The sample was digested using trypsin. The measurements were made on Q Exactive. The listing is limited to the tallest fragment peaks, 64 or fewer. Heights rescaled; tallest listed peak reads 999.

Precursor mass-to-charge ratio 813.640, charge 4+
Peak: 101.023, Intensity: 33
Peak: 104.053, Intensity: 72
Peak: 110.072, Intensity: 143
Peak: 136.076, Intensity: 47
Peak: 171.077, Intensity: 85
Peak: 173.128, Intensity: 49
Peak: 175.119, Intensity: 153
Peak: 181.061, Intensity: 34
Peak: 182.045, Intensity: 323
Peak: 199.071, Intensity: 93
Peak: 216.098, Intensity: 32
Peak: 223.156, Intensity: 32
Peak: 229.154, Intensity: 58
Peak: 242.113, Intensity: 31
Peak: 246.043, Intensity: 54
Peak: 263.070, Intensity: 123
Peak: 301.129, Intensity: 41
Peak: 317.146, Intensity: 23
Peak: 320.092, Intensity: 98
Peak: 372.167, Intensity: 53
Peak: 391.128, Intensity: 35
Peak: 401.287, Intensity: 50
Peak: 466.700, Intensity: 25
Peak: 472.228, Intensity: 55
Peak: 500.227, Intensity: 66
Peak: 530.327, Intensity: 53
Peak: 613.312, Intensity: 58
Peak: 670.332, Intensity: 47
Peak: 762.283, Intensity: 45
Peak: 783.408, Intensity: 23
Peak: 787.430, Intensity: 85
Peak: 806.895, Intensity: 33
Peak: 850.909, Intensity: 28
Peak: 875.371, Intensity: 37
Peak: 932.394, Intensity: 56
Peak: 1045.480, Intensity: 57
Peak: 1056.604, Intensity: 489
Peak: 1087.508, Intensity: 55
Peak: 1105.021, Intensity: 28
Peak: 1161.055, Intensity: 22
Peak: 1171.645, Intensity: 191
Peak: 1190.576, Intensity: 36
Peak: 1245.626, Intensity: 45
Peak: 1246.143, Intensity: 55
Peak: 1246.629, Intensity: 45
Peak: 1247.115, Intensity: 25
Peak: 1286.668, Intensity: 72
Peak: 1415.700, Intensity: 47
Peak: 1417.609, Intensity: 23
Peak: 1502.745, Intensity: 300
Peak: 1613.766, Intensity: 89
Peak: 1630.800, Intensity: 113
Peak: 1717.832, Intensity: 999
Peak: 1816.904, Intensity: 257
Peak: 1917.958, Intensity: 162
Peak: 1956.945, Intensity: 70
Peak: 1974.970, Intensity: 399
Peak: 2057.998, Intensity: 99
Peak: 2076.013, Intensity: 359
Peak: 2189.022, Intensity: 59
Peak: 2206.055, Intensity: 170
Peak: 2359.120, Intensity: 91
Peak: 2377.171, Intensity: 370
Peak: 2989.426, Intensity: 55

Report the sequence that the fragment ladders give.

The precursor m/z of 813.640 at charge 4+ translates to a neutral mass of 3250.531 Da.

Beginning at water plus a proton (19.018), read the y ions from the C-terminus:
y1 175.119: +156.101 = R
y3 401.287: +226.168 = a gap consistent with L/I + L/I
y4 530.327: +129.040 = E
y 787.430: +257.103 = maybe A + W, or C(+57.02) + P, or E + Q; order not shown
y 1056.604: +269.174 = maybe L/I + R; order not shown
y 1171.645: +115.041 = D
y 1286.668: +115.023 = D
y 1415.700: +129.032 = E
y 1502.745: +87.045 = S
y 1630.800: +128.055 = Q
y 1717.832: +87.032 = S
y 1816.904: +99.072 = V
y 1917.958: +101.054 = T
y 1974.970: +57.012 = G
y 2076.013: +101.043 = T
y 2377.171: +301.158 = an unresolved gap
Taking the last y ion from MH+ leaves 874.37 = an unresolved gap

Beginning at a proton (1.007), read the b ions from the N-terminus:
b2 263.070: +262.063 = maybe D + M(+15.99), or M + M; order not shown
b3 320.092: +57.022 = G
b4 391.128: +71.036 = A
b 762.283: +371.155 = an unresolved gap
b 875.371: +113.088 = L/I
b 932.394: +57.023 = G
b 1045.480: +113.086 = L/I

From b 1045.480, y 2076.013 and the neutral mass: 131.05 = M

These singly charged ions give only part of the sequence: (262.063 Da)GA(371.155 Da)LGLMTGTVSQSEDD(269.174 Da)(257.103 Da)E(226.168 Da)R. L stands for leucine or isoleucine, which have the same mass.

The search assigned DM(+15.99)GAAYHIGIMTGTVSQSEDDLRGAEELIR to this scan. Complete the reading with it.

The gap of 262.063 is DM(+15.99), calculated 262.062.
The gap of 371.155 is AYH, calculated 371.159.
The gap of 269.174 is LR, calculated 269.185.
The gap of 257.103 is GAE, calculated 257.101.
The gap of 226.168 is LI, calculated 226.168.
Peptide mass: 3250.523 Da (calculated).

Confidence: 0.99
Identified fragments: y1 at 175.119, y3 at 401.287, y4 at 530.327, y7 at 787.430, y9 at 1056.604, y10 at 1171.645, y11 at 1286.668, y12 at 1415.700, y13 at 1502.745, y14 at 1630.800, y15 at 1717.832, y16 at 1816.904, y17 at 1917.958, y18 at 1974.970, y19 at 2076.013, y22 at 2377.171, y23^2 at 1245.626, b2 at 263.070, b3 at 320.092, b4 at 391.128, b7 at 762.283, b8 at 875.371, b9 at 932.394, b9^2 at 466.700, b10 at 1045.480, y14-NH3 at 1613.766, y14-H2O^2 at 806.895, y15-NH3^2 at 850.909, y18-H2O at 1956.945, y19-H2O at 2057.998, y20-H2O at 2189.022, b2-CH4SO at 199.071, b14-H2O at 1417.609, SQ internal at 216.098, YH internal at 301.129, AYH internal at 372.167, imm M at 104.053, imm H at 110.072, imm Y at 136.076